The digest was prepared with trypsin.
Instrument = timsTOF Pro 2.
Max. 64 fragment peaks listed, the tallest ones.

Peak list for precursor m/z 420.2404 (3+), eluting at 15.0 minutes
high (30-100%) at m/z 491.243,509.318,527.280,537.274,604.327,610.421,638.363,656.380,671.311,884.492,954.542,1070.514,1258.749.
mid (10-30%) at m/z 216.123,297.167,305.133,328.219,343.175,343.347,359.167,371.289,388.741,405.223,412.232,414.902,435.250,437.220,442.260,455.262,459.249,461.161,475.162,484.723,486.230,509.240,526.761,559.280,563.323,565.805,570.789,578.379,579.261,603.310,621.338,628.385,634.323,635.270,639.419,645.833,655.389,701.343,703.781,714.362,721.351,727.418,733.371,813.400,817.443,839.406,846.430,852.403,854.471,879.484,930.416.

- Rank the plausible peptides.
  KRLQELDAASK (near certain)

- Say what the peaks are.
  491.24 [y5] | 604.33 [y6] | 733.37 [y7] | 565.81 [y10++] | 655.39 [b5] | 442.26 [b7++] | 954.54 [b8] | 509.32 [b4-NH3] | 638.36 [b5-NH3]